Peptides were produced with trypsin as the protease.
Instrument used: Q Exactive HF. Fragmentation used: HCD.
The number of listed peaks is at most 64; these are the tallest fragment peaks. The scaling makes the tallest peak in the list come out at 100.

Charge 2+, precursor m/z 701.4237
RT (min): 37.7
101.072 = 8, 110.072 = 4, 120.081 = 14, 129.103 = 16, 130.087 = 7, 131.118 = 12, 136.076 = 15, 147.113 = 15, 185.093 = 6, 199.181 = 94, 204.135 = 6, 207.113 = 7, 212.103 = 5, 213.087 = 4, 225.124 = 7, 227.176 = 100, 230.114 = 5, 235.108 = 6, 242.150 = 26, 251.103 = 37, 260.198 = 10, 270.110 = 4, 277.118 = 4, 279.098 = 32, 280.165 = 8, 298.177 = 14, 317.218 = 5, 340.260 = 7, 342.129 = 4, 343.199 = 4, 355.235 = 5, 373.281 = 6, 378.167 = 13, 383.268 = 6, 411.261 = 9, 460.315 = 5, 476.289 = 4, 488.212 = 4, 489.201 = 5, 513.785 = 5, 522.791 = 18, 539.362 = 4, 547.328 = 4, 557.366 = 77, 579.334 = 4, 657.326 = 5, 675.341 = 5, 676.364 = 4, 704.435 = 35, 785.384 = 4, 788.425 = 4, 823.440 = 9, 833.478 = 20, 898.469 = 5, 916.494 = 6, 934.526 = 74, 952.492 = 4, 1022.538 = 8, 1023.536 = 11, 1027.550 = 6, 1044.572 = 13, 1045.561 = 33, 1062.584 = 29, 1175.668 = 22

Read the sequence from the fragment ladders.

The precursor at m/z 701.4237 with charge 2+ has a neutral mass of 1400.833 Da.

y ions in order from the C-terminus, measured from water plus a proton (19.018):
y1 147.113: +128.095 = K
y2 260.198: +113.085 = L/I
y3 373.281: +113.083 = L/I
y4 460.315: +87.034 = S
y5 557.366: +97.051 = P
y6 704.435: +147.069 = F
y7 833.478: +129.043 = E
y8 934.526: +101.048 = T
y9 1062.584: +128.058 = Q
y10 1175.668: +113.084 = L/I
MH+ - last y ion: 226.17 = possibly L/I + L/I

b series, read from the N-terminus, beginning at a proton (1.007):
b2 227.176: +226.169 = possibly L/I + L/I
b3 340.260: +113.084 = L/I

That gives (226.169 Da)LQTEFPSLLK; these steps do not settle the rest. Read L as L or I.

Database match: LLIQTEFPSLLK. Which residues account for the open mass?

226.169 = LL (calculated 226.168)
Total: 1400.828 Da calculated, 1400.833 Da from the precursor.

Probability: 99%
Fragment annotation: 147.113 = y1, 260.198 = y2, 373.281 = y3, 460.315 = y4, 557.366 = y5, 704.435 = y6, 833.478 = y7, 934.526 = y8, 1062.584 = y9, 1175.668 = y10, 227.176 = b2, 340.260 = b3, 129.103 = y1-H2O, 130.087 = y1-NH3, 539.362 = y5-H2O, 1044.572 = y9-H2O, 1045.561 = y9-NH3, 522.791 = y9-H2O^2, 579.334 = y10-H2O^2, 199.181 = a2, 185.093 = internal-PS, 212.103 = internal-QT-H2O, 230.114 = internal-QT, 242.150 = internal-IQ, 277.118 = internal-EF, 280.165 = internal-PSL-H2O, 298.177 = internal-PSL, 343.199 = internal-IQT, 355.235 = internal-LIQ, 378.167 = internal-TEF, 411.261 = internal-PSLL, 101.072 = immonium Q, 120.081 = immonium F